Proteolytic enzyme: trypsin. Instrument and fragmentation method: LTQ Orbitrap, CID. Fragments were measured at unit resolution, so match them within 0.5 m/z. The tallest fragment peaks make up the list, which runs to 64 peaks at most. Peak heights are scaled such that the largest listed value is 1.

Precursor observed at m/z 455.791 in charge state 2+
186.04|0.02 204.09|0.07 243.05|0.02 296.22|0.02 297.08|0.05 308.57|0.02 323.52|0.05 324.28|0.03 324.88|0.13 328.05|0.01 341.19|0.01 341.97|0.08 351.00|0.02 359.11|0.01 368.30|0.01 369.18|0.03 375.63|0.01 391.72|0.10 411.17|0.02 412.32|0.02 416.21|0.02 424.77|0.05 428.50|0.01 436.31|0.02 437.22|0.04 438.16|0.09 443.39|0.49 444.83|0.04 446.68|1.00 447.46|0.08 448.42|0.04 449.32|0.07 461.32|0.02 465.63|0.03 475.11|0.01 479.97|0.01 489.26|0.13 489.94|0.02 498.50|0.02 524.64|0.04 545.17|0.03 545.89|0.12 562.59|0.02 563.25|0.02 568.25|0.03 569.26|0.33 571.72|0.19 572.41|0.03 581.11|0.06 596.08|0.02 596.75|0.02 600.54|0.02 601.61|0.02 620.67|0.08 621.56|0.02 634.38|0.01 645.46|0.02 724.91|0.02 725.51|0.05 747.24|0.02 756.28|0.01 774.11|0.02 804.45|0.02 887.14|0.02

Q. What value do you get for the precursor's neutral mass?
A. 909.567 Da, calculated as (m/z − 1.00728) × 2.

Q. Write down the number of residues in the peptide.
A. 9 residues.

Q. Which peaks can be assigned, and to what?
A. 324.88 (b4-NH3), 446.68 (parent-H2O^2), 569.26 (y5), 725.51 (y7)

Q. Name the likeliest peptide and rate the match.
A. ANGVPIVIK (confidence 0.85); else something else (confidence 0.15)